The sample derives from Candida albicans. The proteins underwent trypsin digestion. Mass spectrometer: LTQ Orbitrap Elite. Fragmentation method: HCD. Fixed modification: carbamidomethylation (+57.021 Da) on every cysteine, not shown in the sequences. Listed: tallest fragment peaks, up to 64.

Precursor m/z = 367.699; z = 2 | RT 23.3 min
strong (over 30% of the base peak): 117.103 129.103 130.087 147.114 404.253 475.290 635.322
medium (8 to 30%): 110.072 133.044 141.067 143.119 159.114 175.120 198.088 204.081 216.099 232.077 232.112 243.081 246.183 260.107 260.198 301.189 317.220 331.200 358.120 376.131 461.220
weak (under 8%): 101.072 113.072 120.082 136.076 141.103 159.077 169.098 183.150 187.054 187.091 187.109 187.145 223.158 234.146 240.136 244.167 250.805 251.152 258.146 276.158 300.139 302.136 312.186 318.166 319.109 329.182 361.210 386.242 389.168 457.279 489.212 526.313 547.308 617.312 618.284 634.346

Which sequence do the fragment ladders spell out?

Given a precursor m/z of 367.699 and a charge of 2+, the neutral mass equals 733.383 Da.

y-ion series, C-terminus onward, starting at 19.018 (water plus a proton):
y1 147.114: +128.096 = K
y2 260.198: +113.084 = L/I
y3 317.220: +57.022 = G
y4 404.253: +87.033 = S
y5 475.290: +71.037 = A
y6 635.322: +160.032 = C(+57.02)
Taking the last y ion from MH+ leaves 99.07 = V

The peptide matched here is VCASGLK; its mass is calculated as 733.379 Da. The masses do not tell L from I, so that choice is not read from the ladders.

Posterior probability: 99%
Explained peaks: y1 = 147.114, y2 = 260.198, y3 = 317.220, y4 = 404.253, y5 = 475.290, y6 = 635.322, y6(2+) = 318.166, b2 = 260.107, y1-H2O = 129.103, y1-NH3 = 130.087, y4-H2O = 386.242, y5-H2O = 457.279, y6-H2O = 617.312, a2 = 232.112, int. AS-H2O = 141.067, int. AS = 159.077, int. ASG-H2O = 198.088, int. CA-CO = 204.081, int. ASG = 216.099, int. CA = 232.077, int. SGL-H2O = 240.136, int. SGL = 258.146, int. CAS = 319.109, int. ASGL = 329.182, int. CASG = 376.131, C(cam) immonium = 133.044